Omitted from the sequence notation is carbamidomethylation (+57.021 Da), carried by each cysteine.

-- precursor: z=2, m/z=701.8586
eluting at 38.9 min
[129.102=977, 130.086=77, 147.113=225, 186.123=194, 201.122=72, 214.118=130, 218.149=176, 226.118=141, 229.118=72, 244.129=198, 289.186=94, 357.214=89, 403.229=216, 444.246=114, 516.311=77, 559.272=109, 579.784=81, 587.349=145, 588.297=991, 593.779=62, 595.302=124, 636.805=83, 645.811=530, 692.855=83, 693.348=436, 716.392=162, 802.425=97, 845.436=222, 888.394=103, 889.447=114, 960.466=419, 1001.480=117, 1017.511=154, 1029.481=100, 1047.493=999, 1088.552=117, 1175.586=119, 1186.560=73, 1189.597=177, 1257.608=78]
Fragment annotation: y7 (889.447) | y9 +GA (1017.511) | y10 +A (1088.552) | y11 +T (1189.597) | y11^2+ (595.302) | b2 +NV (214.118) | a2 (186.123) | parent-H2O^2+ (692.855) | parent-NH3^2+ (693.348)
Candidate: NVTAGANPM[Oxidation]DLKR (prob. 90%)
Modified residues: oxidation on M9 | Elemental formula: C57H99N19O20S | Theoretical neutral mass: 1401.7034 Da | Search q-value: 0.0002 | Species: Parabacteroides distasonis | Precursor neutral mass: 1401.703 Da | Residues the ladder does not order: N1-V2, G5-A6, N7-R13
Probable co-eluting peptide: LDKSDEEAINAAK (2+), giving y1 (147.113) | y2 (218.149) | b2 (229.118) | y3 (289.186) | b3 (357.214) | y4 (403.229) | b4 (444.246) | y5 (516.311) | b5 (559.272) | y6 (587.349) | y7 (716.392) | y8 (845.436) | b8 (888.394) | y9 (960.466) | b9 (1001.480) | y10 (1047.493) | y11 (1175.586) | b11 (1186.560)

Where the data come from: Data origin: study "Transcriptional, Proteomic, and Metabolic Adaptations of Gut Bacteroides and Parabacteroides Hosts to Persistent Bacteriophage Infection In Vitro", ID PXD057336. Protease for the digest: trypsin. Fragmentation was carried out by HCD, with Orbitrap Exploris 480 as the instrument.